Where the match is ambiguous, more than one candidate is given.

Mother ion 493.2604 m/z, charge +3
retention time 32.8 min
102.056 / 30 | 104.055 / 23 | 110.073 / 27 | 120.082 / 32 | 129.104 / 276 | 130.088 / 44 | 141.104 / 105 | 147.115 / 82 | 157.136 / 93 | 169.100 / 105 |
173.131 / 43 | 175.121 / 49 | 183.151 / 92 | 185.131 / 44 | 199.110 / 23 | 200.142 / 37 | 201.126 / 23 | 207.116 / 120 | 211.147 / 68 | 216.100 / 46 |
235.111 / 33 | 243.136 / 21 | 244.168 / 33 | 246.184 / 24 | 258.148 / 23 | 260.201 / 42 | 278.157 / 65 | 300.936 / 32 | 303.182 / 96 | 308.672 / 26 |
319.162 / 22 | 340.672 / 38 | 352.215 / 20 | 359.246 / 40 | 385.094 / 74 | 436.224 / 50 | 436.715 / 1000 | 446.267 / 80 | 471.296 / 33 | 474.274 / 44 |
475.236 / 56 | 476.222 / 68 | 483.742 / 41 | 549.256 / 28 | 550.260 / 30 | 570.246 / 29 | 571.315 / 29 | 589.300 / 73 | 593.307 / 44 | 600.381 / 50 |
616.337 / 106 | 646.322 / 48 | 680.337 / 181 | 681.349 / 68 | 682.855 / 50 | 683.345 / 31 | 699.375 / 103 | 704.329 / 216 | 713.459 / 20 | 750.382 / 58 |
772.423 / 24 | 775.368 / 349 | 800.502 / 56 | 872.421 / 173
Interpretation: AKLEEAGVSM(ox)GEIK
Match confidence: good, 90%
Close rivals: nothing close
Modified residues: oxidation on M10
Molecular formula: C62H108N16O23S
Mass error: +6.7 ppm
Backbone bonds with an ion: 8 of 13
Observed mass: 1476.759 Da
Stretches of unproven order: A1-K2, L3-E5, A6-G7, G11-E12
Assigned peaks: 102.056 is imm E | 104.055 is imm M | 129.104 is y1-H2O | 130.088 is y1-NH3 | 147.115 is y1 | 200.142 is b2 | 260.201 is y2 | 308.672 is y6-CH4SO++ | 340.672 is y6++ | 446.267 is y4 | 571.315 is b5 | 593.307 is y5 | 616.337 is y6-CH4SO | 680.337 is y6 | 699.375 is b7

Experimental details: Sample details: material: bacterial cells; medium: meat simulation medium; time: exponential growth phase. Proteins were cut into peptides with trypsin. Measured on Q Exactive HF-X (HCD).